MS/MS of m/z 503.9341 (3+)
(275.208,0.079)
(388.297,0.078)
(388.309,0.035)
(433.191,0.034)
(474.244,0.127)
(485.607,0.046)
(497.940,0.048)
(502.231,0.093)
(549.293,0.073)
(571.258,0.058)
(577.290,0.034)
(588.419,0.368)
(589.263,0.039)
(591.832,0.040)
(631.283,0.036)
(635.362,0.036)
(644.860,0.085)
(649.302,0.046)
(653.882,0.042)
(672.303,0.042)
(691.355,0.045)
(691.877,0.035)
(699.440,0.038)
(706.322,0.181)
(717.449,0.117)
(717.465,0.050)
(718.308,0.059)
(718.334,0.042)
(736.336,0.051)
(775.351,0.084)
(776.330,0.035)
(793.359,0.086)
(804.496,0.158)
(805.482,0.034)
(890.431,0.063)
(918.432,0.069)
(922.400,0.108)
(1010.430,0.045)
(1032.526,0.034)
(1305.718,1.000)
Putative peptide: GFSREESESLLKK (near certain)
Mods: none
Mass error: -2.0 ppm
Precursor neutral mass: 1508.780 Da
Order not shown by the fragments: G1-F2, S3-E5, S9-L10
Fragment matches:
ion	m/z
y2	275.208
y3	388.297
parent-H2O+++	497.940
int. SREE	502.231
b5	577.290
y5	588.419
y11-NH3++	644.860
y6-H2O	699.440
b6	706.322
y6	717.449
b7-H2O	775.351
b7-NH3	776.330
b7	793.359
y7	804.496
b8	922.400
y11	1305.718

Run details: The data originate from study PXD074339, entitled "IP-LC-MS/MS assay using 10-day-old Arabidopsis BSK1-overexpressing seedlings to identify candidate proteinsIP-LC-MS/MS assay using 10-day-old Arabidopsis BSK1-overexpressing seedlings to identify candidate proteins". Sample origin: Arabidopsis thaliana. Experimental condition: material: seedlings; time: 10 days; extract: anti-GFP immunoprecipitation. Proteins were digested with trypsin. Precursors were fragmented using CID; instrument: timsTOF Pro.